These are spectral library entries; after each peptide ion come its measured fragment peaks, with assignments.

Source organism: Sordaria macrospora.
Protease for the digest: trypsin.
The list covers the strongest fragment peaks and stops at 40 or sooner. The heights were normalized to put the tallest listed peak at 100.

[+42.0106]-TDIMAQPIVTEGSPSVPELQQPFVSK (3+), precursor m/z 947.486
201.123 5 internal-VT
211.144 7 internal-PI
227.102 5 internal-PE
234.144 8 y2
241.082 8 b2-H2O
245.129 3 internal-IM
266.150 4
310.212 6 internal-PIV
331.142 4 internal-MAQ
340.186 3 internal-PEL
344.181 26 a3
372.175 72 b3
393.251 4
411.258 3 internal-PIVT
468.246 4 internal-PELQ
503.217 39 b4
522.292 4
574.255 20 b5
577.334 28 y5
596.303 7 internal-PELQQ
597.318 4 internal-PIVTEG
666.346 8
684.357 7
688.370 7 y6-NH3
705.385 3 y6
746.390 3
816.432 4 y7-NH3
833.447 6 y7
939.491 8
949.494 6
967.507 4
1075.564 3 y9
1172.630 100 y10
1271.677 4 y11
1358.715 3 y12
1455.780 29 y13
1457.775 3
1542.791 3 y14
1599.849 4 y15
1829.930 6 y17
Confidence: near certain, 99%

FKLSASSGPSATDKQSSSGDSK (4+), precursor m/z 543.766
155.078 8
157.097 10 internal-PS-CO
159.076 10 internal-SA
171.112 6
185.092 8 internal-PS
216.135 12 y2-H2O
226.118 10
233.133 6
234.145 100 y2
244.129 8 internal-DK
276.172 16 b2
301.838 7
406.192 10 y4
472.207 9 internal-PSATD
493.221 24 y5
547.325 8 b5
580.257 25 y6
605.783 5 y12 2+
606.284 12
631.307 6
634.357 11 b6
640.787 5 y13-NH3 2+
667.288 59 y7
685.353 10
697.820 7 y14 2+
698.320 14
726.831 4
777.333 5 y8-H2O
778.311 7 y8-NH3
778.427 5
779.409 8
795.346 24 y8
923.436 26 y9
1038.466 13 y10
1064.448 7
1086.604 8
1139.519 15 y11
1297.564 4
1297.588 57 y13
1307.565 8
Confidence: near certain, 99%

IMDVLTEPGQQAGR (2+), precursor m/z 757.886
169.134 9
187.107 3 internal-DV-CO
213.160 2 internal-VL
215.103 3 internal-DV
217.137 17 a2
232.141 2 y2
245.132 9 b2
247.075 4 internal-MD
301.790 1
303.177 2 y3
326.171 2
328.187 5 internal-DVL
346.143 12 internal-MDV
360.159 34 b3
411.223 2
431.233 13 y4
441.271 2
459.228 14 b4
473.243 3
527.290 2
540.270 1
542.264 4 y5-NH3
544.316 1
572.229 1
572.319 2
616.317 2 y6
671.304 2
696.337 4 y7-NH3
713.369 100 y7
784.391 1 b7-H2O
824.400 4 y8-H2O
842.411 21 y8
925.449 2 y9-H2O
926.432 1 y9-NH3
943.460 56 y9
1038.526 3 y10-H2O
1056.542 40 y10
1155.611 7 y11
1270.641 17 y12
1401.680 1 y13
Confidence: near certain, 99%

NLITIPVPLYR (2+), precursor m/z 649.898
120.081 2
136.075 11 imm. Y
155.118 2
169.133 1 internal-PV-CO
175.119 4 y1
181.097 5
183.113 4
183.149 2 internal-IP-CO
197.129 4 internal-PV
200.139 43 a2
211.144 3 internal-IP
215.139 3 internal-IT
228.134 39 b2
275.102 2
282.180 3
292.128 10
296.197 1
310.212 4 internal-IPV
311.171 4
313.223 1 a3
323.207 3 b3-H2O
324.190 2 b3-NH3
341.218 19 b3
372.722 2 y6 2+
407.229 2
424.256 23 b4-H2O
440.287 14
442.265 7 b4
531.293 8 y4-NH3
537.338 3 b5-H2O
548.321 7 y4
647.389 1 y5
727.409 4 y6-NH3
744.438 100 y6
856.516 2
857.523 13 y7
860.560 7
958.572 74 y8
1007.637 6
1071.659 24 y9
Confidence: near certain, 99%

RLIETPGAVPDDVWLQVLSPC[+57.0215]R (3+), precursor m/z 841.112
175.117 8 y1
213.087 4 internal-PD
226.118 4 internal-PGA
242.150 6 internal-LQ
272.175 4
297.193 4
325.188 4 internal-PGAV
328.113 28 internal-PDD
399.189 9
415.175 6 y3-NH3
427.181 13 internal-VPDD
428.229 3 internal-WLQ
432.202 40 y3
512.319 3 b4
519.234 91 y4
585.268 2
613.261 5 internal-PDDVW
613.364 8 b5
632.318 60 y5
726.347 5 internal-PDDVWL
731.387 34 y6
767.443 11 b7
810.476 8
838.476 33 b8
854.400 7
859.445 55 y7
909.549 35 a9
937.547 100 b9
945.515 2 b17 2+
946.006 5
972.527 37 y8
1158.612 37 y9
1264.655 35 b12
1293.520 2
1363.714 59 b13
1549.791 16 b14
1549.821 7
1584.790 25 y13
1662.869 7 b15
1663.916 8
Confidence: near certain, 99%